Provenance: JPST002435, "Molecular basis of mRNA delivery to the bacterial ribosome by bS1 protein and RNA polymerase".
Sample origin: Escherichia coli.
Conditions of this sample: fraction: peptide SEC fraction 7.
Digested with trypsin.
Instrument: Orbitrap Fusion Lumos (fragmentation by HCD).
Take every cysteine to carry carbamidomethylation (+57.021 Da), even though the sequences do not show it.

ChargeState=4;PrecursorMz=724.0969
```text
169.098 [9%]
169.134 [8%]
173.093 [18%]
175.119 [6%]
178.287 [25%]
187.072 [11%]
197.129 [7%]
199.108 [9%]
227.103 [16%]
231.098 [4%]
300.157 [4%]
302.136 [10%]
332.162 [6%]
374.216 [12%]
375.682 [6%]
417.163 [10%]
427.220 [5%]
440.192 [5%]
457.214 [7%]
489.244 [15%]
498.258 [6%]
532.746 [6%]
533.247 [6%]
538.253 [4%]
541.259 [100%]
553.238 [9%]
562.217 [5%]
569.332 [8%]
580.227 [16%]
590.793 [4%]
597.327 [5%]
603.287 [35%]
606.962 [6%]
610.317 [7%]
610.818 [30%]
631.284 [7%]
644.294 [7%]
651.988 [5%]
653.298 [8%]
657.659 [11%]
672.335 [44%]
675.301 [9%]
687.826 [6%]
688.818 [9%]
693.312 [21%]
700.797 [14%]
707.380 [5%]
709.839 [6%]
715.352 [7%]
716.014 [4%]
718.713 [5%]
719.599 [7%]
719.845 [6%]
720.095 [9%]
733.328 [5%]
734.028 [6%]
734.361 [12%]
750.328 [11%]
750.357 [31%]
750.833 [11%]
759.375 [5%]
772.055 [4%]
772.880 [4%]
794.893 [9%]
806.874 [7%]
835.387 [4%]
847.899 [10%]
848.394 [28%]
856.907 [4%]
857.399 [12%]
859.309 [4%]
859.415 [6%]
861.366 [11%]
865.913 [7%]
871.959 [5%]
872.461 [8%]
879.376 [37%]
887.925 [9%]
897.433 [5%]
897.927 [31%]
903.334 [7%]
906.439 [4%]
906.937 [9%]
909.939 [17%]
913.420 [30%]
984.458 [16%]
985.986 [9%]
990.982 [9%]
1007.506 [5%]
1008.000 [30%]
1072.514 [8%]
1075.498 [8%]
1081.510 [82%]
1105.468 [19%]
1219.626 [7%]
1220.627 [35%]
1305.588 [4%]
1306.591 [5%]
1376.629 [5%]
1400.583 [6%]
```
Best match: no confident match